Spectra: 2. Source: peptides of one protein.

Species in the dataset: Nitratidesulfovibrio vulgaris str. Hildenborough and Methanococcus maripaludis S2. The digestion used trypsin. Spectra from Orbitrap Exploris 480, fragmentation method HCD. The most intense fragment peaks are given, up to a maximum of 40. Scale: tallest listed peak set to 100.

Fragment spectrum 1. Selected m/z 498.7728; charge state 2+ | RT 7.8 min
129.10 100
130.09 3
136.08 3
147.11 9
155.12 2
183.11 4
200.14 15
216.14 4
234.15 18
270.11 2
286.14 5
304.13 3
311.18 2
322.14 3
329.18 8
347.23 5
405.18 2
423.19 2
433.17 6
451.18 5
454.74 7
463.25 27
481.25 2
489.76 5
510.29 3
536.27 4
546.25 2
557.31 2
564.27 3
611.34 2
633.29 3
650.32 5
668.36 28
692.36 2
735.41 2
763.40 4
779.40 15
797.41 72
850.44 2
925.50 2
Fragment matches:
147.11,y1+ +K
234.15,y2+ +S
347.23,y3+ +I
510.29,y4+ +Y
611.34,y5+ +T
668.36,y6+ +G
797.41,y7+ +E
925.50,y8+ +K
463.25,y8++
200.14,b2+ +AK
329.18,b3+ +E
650.32,b6+ +GTY
763.40,b7+ +I
129.10,y1-H2O+
130.09,y1-NH3+
216.14,y2-H2O+
779.40,y7-H2O+
454.74,y8-NH3++
183.11,b2-NH3+
633.29,b6-NH3+
489.76,p-H2O++
304.13,internal GTY-H2O
322.14,internal GTY
451.18,internal EGTY
136.08,Imm-Y
Candidates:
- AKEGTYISK (99%)

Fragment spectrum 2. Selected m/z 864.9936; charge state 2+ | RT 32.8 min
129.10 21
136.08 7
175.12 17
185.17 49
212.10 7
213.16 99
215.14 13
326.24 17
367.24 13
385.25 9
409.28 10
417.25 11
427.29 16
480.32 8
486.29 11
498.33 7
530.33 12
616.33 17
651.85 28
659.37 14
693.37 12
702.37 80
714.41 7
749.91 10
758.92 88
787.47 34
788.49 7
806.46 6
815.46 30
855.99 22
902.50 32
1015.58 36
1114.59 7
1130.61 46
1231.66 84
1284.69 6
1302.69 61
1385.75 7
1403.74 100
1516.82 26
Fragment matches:
175.12,y1+ +R
417.25,y3+ +LE
530.33,y4+ +I
659.37,y5+ +E
787.47,y6+ +K
902.50,y7+ +D
1015.58,y8+ +L
1130.61,y9+ +D
1231.66,y10+ +T
616.33,y10++
1302.69,y11+ +A
651.85,y11++
1403.74,y12+ +T
702.37,y12++
1516.82,y13+ +I
758.92,y13++
815.46,y14++ +L
213.16,b2+ +VL
326.24,b3+ +I
427.29,b4+ +T
498.33,b5+ +A
714.41,b7+ +TD
1284.69,y11-H2O+
693.37,y12-H2O++
749.91,y13-H2O++
409.28,b4-H2O+
480.32,b5-H2O+
185.17,a2+
855.99,p-H2O++
215.14,internal IT
Candidates:
- VLITATDLDKEILER (99%)

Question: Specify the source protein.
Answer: protein-glutamate O-methyltransferase (cheR, Q6LYQ8, Methanococcus maripaludis).

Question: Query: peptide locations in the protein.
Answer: VLITATDLDKEILER (133-147), AKEGTYISK (148-156).

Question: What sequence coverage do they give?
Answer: The coverage comes to 24 of 270 residues, or 9%.